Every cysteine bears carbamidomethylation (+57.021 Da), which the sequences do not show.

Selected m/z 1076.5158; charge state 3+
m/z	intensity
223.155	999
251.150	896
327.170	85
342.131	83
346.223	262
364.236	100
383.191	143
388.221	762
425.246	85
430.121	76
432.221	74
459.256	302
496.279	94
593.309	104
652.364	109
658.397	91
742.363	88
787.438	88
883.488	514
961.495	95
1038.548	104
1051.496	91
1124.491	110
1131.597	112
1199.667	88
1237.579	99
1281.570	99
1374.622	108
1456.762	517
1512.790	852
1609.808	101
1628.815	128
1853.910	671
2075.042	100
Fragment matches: y3+ 432.221 | y5+ 658.397 | y6+ 787.438 | y10+ 1199.667 | y13+ 1512.790 | y16+ 1853.910 | b2+ 251.150 | b3+ 364.236 | b5+ 593.309 | b9+ 1051.496 | b10+ 1237.579 | b11+ 1374.622 | y14-H2O+ 1609.808 | b3-H2O+ 346.223 | a2+ 223.155 | internal PED 342.131
Proposed sequence: HIINDQGSWWHPEDPSEEAIVELLQER
Est. probability: 0.90
Mods: none
Theoretical neutral mass: 3226.5320 Da
Explained intensity: 57%
Cleavages seen: 11 of 26

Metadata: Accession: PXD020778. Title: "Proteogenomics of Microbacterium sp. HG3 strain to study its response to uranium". Sample species: Microbacterium sp. Sample conditions: strain: HG3. Protease used: trypsin. Instrument = Q Exactive HF.